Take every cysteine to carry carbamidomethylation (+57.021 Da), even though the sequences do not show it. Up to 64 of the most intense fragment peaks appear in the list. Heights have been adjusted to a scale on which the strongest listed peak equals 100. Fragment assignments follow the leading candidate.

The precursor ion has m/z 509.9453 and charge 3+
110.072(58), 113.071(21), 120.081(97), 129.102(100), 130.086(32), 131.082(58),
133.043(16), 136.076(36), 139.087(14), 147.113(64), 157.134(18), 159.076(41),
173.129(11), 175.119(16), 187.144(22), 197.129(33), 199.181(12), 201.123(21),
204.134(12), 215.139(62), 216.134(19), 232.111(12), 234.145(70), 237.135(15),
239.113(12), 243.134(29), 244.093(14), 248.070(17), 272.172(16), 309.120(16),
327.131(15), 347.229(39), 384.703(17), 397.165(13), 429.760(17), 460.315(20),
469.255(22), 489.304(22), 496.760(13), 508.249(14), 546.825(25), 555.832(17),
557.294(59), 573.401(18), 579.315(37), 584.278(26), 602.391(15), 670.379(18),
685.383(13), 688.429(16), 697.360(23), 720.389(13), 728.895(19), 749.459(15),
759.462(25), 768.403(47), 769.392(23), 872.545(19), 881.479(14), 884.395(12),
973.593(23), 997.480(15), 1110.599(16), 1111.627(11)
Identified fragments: [(147.113, "y1"), (234.145, "y2"), (347.229, "y3"), (460.315, "y4"), (573.401, "y5"), (688.429, "y6"), (759.462, "y7"), (872.545, "y8"), (973.593, "y9"), (555.832, "y10²⁺"), (685.383, "y12²⁺"), (728.895, "y13²⁺"), (159.076, "b2"), (129.102, "y1-H2O"), (130.086, "y1-NH3"), (216.134, "y2-H2O"), (546.825, "y10-H2O²⁺"), (720.389, "y13-NH3²⁺"), (131.082, "a2"), (397.165, "CVH internal"), (110.072, "Imm-H"), (133.043, "Imm-C(cam)")]
Potential peptides: {"ASCVHTLADLLLSK": "high, 99%"}
Explained intensity: 43%; Measured neutral mass: 1526.814 Da
Probable co-eluting peptide: KLEADINELEIALDHANK (4+, m/z 509.77): y4 469.255, b5 557.294, y5 584.278, b6 670.379, y6 697.360, y7 768.403, y8 881.479

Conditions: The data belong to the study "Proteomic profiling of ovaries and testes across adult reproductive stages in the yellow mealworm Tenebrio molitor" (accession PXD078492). This one is from Tenebrio molitor. Gonad proteins digested to peptides; EASY-nLC 1200 with C18 trap and 15 cm analytical column, 120-min gradient, Q Exactive HF, data-dependent acquisition. Recorded for this sample: material: ovary; time: 1 days post-eclosion. Proteins were cut into peptides with trypsin. Spectra from Q Exactive HF, fragmentation method HCD.